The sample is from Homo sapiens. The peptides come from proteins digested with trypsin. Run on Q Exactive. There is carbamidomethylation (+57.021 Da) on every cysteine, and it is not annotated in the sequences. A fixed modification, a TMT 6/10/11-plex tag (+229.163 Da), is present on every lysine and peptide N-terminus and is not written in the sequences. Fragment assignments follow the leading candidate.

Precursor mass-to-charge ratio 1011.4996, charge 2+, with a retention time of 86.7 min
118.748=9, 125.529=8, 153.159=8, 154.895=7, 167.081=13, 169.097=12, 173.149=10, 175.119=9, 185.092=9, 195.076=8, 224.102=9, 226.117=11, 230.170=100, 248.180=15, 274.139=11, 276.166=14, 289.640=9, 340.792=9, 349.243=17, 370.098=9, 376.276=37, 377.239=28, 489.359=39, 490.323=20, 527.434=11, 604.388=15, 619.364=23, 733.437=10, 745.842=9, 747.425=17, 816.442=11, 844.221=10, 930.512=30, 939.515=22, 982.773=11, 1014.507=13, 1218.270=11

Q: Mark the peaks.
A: y1 +K = 376.276; y2 +L = 489.359; y3 +D = 604.388; b1 +F = 377.239; b2 +L = 490.323; b3 +E = 619.364; b4 +Q = 747.425; b5-H3PO4 = 816.442; a1 = 349.243; tag ion = 230.170

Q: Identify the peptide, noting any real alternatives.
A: FLEQS(ph)M(ox)DIEDLK (prob. 99%)

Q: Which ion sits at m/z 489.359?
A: Ion: y2. m/z: 489.359. Corresponds to the last 2 residues (LK), charge 1+.